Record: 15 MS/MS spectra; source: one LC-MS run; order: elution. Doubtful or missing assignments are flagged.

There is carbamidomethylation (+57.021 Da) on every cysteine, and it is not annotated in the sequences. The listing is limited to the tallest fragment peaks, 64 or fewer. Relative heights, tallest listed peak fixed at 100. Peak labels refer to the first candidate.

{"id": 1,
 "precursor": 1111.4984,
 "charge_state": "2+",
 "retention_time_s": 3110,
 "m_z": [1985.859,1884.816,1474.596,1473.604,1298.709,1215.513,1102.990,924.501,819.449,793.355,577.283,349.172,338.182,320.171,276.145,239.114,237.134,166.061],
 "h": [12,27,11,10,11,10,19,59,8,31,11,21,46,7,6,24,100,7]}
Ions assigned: y3 +SDK (349.172); y5 +LD (577.283); y7 +SE (793.355); y10 +CYV (1215.513); y12 +EE (1473.604); y17 (1884.816); y18 +T (1985.859); b2 +VH (237.134); b3 +T (338.182); b3-18 (320.171); parent-17^2 (1102.990); int. HT (239.114); y12 isotope (1474.596)
Top hit: VHTPSGAVEECYVSELDSDK [fairly high, 90%]
Mods: only the fixed ones | Theoretical neutral mass: 2220.9845 Da | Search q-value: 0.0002

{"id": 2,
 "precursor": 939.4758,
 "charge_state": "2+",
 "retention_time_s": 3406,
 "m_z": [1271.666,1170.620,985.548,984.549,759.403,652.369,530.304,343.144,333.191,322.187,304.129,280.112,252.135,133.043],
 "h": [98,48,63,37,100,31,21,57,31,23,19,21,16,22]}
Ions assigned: y2 +WK (333.191); y6 (759.403); y8 +PK (984.549); y10 +GE (1170.620); y11 +T (1271.666); b3-18 (343.144); int. PKPETV (652.369); imm(C(cam)) (133.043)
Top hit: LSCFVTGEPKPETVWK [fairly high, 90%]
Mods: only the fixed ones | Theoretical neutral mass: 1876.9393 Da | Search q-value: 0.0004

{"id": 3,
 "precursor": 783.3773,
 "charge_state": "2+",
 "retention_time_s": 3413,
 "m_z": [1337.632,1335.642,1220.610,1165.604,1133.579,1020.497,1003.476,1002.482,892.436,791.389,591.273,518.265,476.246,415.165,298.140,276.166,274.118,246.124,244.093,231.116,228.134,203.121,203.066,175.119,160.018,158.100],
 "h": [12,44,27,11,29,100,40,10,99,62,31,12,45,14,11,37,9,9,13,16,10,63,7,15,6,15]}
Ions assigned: y1 +R (175.119); y2 +T (276.166); y4 +AE (476.246); y5 +D (591.273); y7 +SL (791.389); y8 +T (892.436); y9 +Q (1020.497); y10 +L (1133.579); y11 +S (1220.610); y12 +D (1335.642); b2 +MV (231.116); y9-18 (1002.482); y9-17 (1003.476); b4-18 (415.165); a2 (203.121); int. DS (203.066)
Top hit: MVDSLQTSLDAETR [high, 99%]
Mods: none | Theoretical neutral mass: 1564.7403 Da | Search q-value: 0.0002

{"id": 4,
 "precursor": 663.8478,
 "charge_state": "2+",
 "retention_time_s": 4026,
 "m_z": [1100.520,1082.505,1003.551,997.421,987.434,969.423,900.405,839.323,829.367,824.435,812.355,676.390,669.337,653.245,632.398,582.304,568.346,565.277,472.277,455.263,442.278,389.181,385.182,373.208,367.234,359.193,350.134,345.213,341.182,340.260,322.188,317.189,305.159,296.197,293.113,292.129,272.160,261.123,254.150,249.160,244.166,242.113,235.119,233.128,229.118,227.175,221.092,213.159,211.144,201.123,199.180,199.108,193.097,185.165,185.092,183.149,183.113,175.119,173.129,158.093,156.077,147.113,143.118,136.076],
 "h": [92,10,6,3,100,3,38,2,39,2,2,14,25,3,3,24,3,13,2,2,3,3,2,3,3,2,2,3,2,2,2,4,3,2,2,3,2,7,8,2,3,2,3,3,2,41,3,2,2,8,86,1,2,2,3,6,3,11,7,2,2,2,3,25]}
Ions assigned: y1 +R (175.119); y2 +F (322.188); y4 +PY (582.304); y5 +S (669.337); y6 +C (829.367); y7 +A (900.405); y8 +S (987.434); y9 +L (1100.520); b2 +LI (227.175); b3 +L (340.260); y1-17 (158.093); y2-17 (305.159); y4-17 (565.277); y8-18 (969.423); y9-18 (1082.505); b8-18 (824.435); a2 (199.180); int. LS-28 (173.129); int. LS-18 (183.113); int. SP (185.092); int. LS (201.123); int. PY-28 (233.128); int. LSA-18 (254.150); int. PY (261.123); int. LSA (272.160); imm(Y) (136.076)
Top hit: LILSACSPYFR [high, 99%]
Mods: only the fixed ones | Theoretical neutral mass: 1325.6802 Da | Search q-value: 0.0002

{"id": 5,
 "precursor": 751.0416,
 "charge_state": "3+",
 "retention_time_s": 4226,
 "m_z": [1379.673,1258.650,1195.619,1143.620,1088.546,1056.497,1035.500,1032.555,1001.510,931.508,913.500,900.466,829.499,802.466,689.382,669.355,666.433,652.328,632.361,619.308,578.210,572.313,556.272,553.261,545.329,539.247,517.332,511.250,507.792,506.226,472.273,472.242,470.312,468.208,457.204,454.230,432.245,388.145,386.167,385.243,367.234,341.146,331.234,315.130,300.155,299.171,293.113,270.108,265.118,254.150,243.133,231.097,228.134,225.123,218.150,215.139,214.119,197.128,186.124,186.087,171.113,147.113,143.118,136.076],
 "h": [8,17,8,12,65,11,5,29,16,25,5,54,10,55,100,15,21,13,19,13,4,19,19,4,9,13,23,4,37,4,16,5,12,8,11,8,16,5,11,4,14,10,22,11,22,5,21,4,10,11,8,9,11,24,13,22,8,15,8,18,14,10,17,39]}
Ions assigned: y1 +K (147.113); y2 +A (218.150); y3 +L (331.234); y5 +SV (517.332); y6 +D (632.361); y7 +G (689.382); y8 +I (802.466); y9 +E (931.508); y10 +T (1032.555); y11 +Y (1195.619); b2 +VA (171.113); b6 (556.272); b7 +I (669.355); b11 (1056.497); y9-18 (913.500); y13-18 (1379.673); b5-17 (468.208); b6-17 (539.247); b7-17 (652.328); a2 (143.118); int. NA (186.087); int. EI-28 (215.139); int. EI-18 (225.123); int. TE (231.097); int. EI (243.133); int. YT (265.118); int. NAI (299.171); int. EIG (300.155); int. AEN (315.130); int. AAEN (386.167); int. GQSD (388.145); imm(Y) (136.076)
Top hit: VAAENAIGQSDYTEIGDSVLAK [high, 99%]
Mods: none | Theoretical neutral mass: 2250.1016 Da | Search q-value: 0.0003

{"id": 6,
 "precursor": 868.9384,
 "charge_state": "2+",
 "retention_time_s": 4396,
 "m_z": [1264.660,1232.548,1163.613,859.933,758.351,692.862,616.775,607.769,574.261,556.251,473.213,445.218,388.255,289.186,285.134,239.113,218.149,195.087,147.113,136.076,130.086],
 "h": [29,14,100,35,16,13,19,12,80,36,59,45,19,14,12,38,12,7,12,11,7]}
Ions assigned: y1 +K (147.113); y2 +A (218.149); y3 +A (289.186); y4 +V (388.255); y11 (1163.613); y12 +T (1264.660); b4 (473.213); b5 +T (574.261); y1-17 (130.086); b5-18 (556.251); b11-18 (1232.548); b11-18^2 (616.775); a4 (445.218); parent-18^2 (859.933); int. HT (239.113); int. FH (285.134)
Top hit: TSFHTPVDMFSVVAAK [fairly high, 90%]
Mods: none | Theoretical neutral mass: 1735.8603 Da | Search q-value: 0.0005

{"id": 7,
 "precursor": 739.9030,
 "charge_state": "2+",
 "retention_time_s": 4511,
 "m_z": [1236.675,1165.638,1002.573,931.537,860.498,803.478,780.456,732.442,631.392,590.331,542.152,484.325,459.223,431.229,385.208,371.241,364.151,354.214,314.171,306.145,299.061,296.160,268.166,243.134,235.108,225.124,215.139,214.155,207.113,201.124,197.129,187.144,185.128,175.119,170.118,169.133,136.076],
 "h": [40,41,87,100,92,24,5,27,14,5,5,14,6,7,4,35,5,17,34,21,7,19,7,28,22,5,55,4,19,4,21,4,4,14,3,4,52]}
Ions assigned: y1 +R (175.119); y3 +PV (371.241); y4 +L (484.325); y5 +F (631.392); y6 +T (732.442); y7 +A (803.478); y8 +G (860.498); y9 +A (931.537); y10 +A (1002.573); y11 +Y (1165.638); y12 +A (1236.675); b2 +EI (243.134); b3 +A (314.171); y3-17 (354.214); b2-18 (225.124); b3-18 (296.160); b4-18 (459.223); a2 (215.139); int. PV-28 (169.133); int. IA (185.128); int. PV (197.129); int. AY-28 (207.113); int. AY (235.108); int. AYA (306.145); imm(Y) (136.076)
Top hit: EIAYAAGATFLPVR [high, 99%]
Mods: none | Theoretical neutral mass: 1477.7929 Da | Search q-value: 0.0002

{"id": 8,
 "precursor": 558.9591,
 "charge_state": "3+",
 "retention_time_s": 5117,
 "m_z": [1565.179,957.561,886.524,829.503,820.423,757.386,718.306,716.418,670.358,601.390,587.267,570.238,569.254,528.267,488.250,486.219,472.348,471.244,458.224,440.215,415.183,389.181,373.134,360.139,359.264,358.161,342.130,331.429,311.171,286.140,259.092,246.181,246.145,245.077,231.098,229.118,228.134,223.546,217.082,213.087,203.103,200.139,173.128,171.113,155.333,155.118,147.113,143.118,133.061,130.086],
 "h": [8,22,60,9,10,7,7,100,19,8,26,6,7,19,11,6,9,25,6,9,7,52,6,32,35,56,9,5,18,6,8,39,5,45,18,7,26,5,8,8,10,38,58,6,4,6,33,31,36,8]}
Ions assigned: y1 +K (147.113); y2 +V (246.181); y3 +I (359.264); y4 +I (472.348); y5 +E (601.390); y6 +D (716.418); y7 +L (829.503); y8 +G (886.524); y9 +A (957.561); b2 +NL (228.134); b4 +TE (458.224); b5 +E (587.267); b6 +M (718.306); y1-17 (130.086); b3-18 (311.171); b4-18 (440.215); b5-18 (569.254); b5-17 (570.238); a2 (200.139); int. GL-28 (143.118); int. GL (171.113); int. TE-28 (203.103); int. TE-18 (213.087); int. DE-28 (217.082); int. LD (229.118); int. TE (231.098); int. DE (245.077); int. EE (259.092); int. GLD (286.140); int. TEE-18 (342.130); int. LDE (358.161); int. TEE (360.139); int. GLDE (415.183); int. LDEI (471.244)
Top hit: NLTEEMAGLDEIIVK [high, 99%]
Mods: none | Theoretical neutral mass: 1673.8546 Da | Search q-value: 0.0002

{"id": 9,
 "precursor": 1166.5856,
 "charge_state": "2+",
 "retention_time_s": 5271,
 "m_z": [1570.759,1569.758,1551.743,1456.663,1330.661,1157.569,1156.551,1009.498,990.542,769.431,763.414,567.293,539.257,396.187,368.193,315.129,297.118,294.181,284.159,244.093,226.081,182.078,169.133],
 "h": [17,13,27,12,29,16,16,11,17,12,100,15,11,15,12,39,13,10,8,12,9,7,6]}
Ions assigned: y2 +FK (294.181); y4 +SW (567.293); y6 +PV (763.414); y8 +NI (990.542); b2 +EN (244.093); b3 +A (315.129); b13 (1456.663); b14 +I (1569.758); b2-18 (226.081); b3-18 (297.118); b4-18 (396.187); b14-18 (1551.743); parent-18^2 (1157.569); int. PVS (284.159); b14 isotope (1570.759)
Top hit: ENAVFTVELSHDNIPVSWFK [fairly high, 90%]
Mods: none | Theoretical neutral mass: 2331.1535 Da | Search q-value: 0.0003

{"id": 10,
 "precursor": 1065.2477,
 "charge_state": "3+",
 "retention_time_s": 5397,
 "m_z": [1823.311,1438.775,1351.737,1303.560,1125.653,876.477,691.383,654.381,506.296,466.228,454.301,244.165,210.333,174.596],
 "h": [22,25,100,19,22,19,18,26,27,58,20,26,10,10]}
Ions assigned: y2 +PK (244.165); y4 +PL (454.301); y6 +EA (654.381); y11 (1125.653); y13 +PE (1351.737); y14 +S (1438.775); b4 (506.296); b13^2 (691.383); int. PPGVD (466.228)
Top hit: KYTLPPGVDPTLVSSSLSPEGTLTVEAPLPK [fairly high, 90%]
Mods: none | Theoretical neutral mass: 3192.7170 Da | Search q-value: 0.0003

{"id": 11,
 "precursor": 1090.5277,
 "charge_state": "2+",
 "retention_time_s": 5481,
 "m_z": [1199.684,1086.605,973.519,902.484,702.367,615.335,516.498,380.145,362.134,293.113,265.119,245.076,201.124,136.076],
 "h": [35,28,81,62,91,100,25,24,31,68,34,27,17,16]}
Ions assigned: y5 (615.335); y6 +S (702.367); y8 +SL (902.484); y9 +A (973.519); y10 +L (1086.605); y11 +L (1199.684); b2 +YE (293.113); b3 +S (380.145); b3-18 (362.134); a2 (265.119); int. SI (201.124); int. DE (245.076); imm(Y) (136.076)
Top hit: YESIDEDELLASLSPEELK [fairly high, 90%]
Mods: none | Theoretical neutral mass: 2179.0420 Da | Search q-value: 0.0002

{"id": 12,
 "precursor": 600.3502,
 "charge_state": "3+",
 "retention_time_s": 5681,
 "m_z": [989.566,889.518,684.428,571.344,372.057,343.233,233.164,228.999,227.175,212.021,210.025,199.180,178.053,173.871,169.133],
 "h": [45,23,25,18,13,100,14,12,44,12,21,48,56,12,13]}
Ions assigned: y3 +PVK (343.233); y5 +LD (571.344); y6 +L (684.428); y9 +TGF (989.566); b2 +LL (227.175); a2 (199.180)
Top hit: LLLEAQAATGFLLDPVK [fairly high, 90%]
Mods: none | Theoretical neutral mass: 1798.0240 Da | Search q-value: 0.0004

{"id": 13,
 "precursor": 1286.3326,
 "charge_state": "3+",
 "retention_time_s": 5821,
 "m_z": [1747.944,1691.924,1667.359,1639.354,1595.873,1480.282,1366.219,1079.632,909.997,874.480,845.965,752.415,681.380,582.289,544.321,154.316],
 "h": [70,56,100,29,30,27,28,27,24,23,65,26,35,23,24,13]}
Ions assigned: y4 (544.321); y5 +H (681.380); y6 +A (752.415); y9 +TLL (1079.632); y16^2 (845.965); y17 +G (1747.944); y17^2 (874.480); y18^2 +A (909.997); y30^2 (1480.282); b6 (582.289)
Top hit: AENPLGSASAAAALVVDSDAEVAGPPGTSTATLLAHLQQR [low, 60%]

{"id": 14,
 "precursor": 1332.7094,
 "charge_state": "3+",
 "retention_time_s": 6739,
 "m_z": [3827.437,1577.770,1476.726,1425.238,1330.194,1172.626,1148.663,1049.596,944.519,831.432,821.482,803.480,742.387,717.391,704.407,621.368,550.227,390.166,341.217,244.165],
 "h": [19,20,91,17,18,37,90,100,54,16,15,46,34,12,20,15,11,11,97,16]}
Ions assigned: y2 +PK (244.165); y3 +P (341.217); y6 +SWQ (742.387); y12 (1476.726); y13 +T (1577.770); b6 (621.368); b8 +TV (821.482); b10 +LD (1049.596); b11 +V (1148.663); b7-18 (704.407); b8-18 (803.480); int. PEY (390.166)
Top hit: TVAVHLTVLDVPGPPTGPINILDVTPEYMTISWQPPK [fairly high, 90%]
Mods: none | Theoretical neutral mass: 3995.1118 Da | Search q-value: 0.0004

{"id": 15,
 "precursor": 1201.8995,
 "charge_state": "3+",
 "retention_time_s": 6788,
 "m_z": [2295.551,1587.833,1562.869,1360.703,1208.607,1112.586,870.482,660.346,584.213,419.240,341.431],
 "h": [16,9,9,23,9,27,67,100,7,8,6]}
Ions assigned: y3 +PFR (419.240); y6 +PGS (660.346); y8 +PI (870.482); y11 +GGQ (1112.586); y13 +TF (1360.703); y15 +NI (1587.833)
Top hit: DGSCTVEYIPFTPGDYDVNITFGGQPIPGSPFR [low, 60%]

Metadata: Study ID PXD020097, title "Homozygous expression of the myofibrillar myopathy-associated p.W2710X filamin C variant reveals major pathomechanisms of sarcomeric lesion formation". Sample source (organism): Mus musculus. Sample details: material: soleus muscle fiber sarcoplasm, laser-microdissected; extract: tryptic digest. Peptides were produced with trypsin as the protease. The instrument in this experiment was Q Exactive.